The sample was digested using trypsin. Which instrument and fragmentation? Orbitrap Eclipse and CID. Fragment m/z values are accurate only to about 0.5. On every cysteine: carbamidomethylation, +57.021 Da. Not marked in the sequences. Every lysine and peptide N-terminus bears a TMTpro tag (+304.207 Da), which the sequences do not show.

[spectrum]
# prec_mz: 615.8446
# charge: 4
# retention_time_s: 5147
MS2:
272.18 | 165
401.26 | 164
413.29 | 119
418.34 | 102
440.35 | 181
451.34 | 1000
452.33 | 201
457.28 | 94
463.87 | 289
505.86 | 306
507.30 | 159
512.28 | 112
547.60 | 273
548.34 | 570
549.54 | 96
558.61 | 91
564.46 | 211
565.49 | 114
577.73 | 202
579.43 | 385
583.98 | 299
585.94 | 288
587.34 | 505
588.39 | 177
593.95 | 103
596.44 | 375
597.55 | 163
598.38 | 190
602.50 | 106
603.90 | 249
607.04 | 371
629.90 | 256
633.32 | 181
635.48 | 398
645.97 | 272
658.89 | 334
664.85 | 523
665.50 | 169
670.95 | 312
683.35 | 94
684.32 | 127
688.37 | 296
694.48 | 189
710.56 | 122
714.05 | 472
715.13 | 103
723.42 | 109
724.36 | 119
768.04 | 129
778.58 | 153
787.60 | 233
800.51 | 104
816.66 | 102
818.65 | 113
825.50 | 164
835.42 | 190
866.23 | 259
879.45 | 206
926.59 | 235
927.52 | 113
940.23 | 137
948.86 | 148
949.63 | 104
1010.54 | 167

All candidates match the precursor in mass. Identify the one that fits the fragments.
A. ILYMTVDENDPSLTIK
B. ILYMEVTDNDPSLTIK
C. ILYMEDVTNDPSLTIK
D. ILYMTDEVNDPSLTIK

The peptide is ILYMTDEVNDPSLTIK (D). Matching b and y ions: 11 for A, 9 for B, 9 for C and 13 for D.

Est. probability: 0.99
Peak identities:
418.34: b1
451.34: y1
452.33: y1 isotope
564.46: y2
596.44: y8^2+
635.48: b8^2+
645.97: y9^2+
665.50: y3
694.48: b3
710.56: y10^2+
768.04: y11^2+
778.58: y4
818.65: y12^2+
825.50: b4
926.59: b5
927.52: b5 isotope